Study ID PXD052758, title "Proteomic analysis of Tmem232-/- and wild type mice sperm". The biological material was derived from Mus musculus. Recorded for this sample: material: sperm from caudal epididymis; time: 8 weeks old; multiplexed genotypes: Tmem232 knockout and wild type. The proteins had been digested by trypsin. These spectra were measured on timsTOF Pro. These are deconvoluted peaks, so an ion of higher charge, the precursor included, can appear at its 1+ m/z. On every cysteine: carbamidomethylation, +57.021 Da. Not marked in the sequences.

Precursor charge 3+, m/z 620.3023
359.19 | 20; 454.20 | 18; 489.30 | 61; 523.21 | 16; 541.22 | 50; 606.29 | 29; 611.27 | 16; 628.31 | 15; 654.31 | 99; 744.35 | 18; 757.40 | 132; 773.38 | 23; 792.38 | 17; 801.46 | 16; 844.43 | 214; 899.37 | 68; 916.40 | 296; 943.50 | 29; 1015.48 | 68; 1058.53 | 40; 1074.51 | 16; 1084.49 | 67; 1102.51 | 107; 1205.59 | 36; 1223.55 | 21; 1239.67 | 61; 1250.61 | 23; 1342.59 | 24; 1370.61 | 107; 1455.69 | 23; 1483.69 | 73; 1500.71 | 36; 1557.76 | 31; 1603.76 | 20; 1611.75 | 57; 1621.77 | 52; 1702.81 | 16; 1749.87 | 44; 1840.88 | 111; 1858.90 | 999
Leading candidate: RHCSLFDVSHMLQTK [0.99]
Modifications: only the fixed ones | Molecular formula: C79H127N25O23S2 | Theoretical neutral mass: 1857.8978 Da | Explained intensity: 82% | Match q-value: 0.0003 | Protein match: Aminomethyltransferase, mitochondrial (Amt, Q8CFA2) | Protein's organism: Mus musculus
What each peak is: 1858.90 parent+; 916.40 b7+; 844.43 y7+; 757.40 y6+; 1102.51 b9+; 1370.61 b11+; 654.31 b5+; 1483.69 b12+; 899.37 b7-NH3+; 1015.48 b8+; 1084.49 b9-H2O+; 489.30 y4+; 1611.75 b13+; 541.22 b4+; 1058.53 y9+; 1205.59 y10+; 943.50 y8+; 1455.69 a12+; 359.19 y3-NH3+; 454.20 b3+; 1074.51 a9+; 523.21 b4-H2O+; 1702.81 y14+